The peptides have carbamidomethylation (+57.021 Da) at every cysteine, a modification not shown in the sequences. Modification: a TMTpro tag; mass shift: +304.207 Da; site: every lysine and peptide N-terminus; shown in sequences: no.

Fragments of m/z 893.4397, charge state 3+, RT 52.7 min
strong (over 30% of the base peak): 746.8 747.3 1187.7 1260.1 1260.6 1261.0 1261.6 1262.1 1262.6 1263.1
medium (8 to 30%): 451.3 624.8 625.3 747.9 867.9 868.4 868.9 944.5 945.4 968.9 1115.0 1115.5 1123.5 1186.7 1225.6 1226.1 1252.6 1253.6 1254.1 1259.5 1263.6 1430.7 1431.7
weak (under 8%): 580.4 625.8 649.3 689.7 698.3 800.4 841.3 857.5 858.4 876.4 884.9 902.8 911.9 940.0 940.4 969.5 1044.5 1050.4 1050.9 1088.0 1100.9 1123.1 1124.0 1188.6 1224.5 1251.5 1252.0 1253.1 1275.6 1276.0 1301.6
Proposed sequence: EASGAGERADEDLESGGYEK
Conf.: confident, 99%
Competing matches: -
Chemical formula: C99[13C]14H178N26[15N]4O44 | Monoisotopic mass: 2677.2964 Da | Explained intensity: 25% | From protein: Putative 6-phospho-beta-glucosidase (KY5_7006, A0A291QKL9) | Position in protein: 308-327 | Protein's organism: Streptomyces formicae
Explained peaks: 451.3 (y1), 580.4 (y2), 624.8 (b10²⁺), 649.3 (b4), 689.7 (b11²⁺), 747.3 (b12²⁺), 857.5 (y5), 858.4 (y5 iso1), 867.9 (b14²⁺), 940.0 (b16²⁺), 944.5 (y6), 945.4 (y6 iso1), 968.9 (b17²⁺), 1115.0 (b19²⁺), 1115.5 (b9-H2O), 1123.5 (y19²⁺), 1186.7 (y8), 1301.6 (y9), 1430.7 (y10), 1431.7 (y10 iso1)

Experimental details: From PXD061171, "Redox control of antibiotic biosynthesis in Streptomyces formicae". Derived from Streptomyces formicae. Peptides were produced with trypsin as the protease. Instrument and fragmentation method: Orbitrap Eclipse, CID. MS2 resolution: low (0.5 m/z tolerance).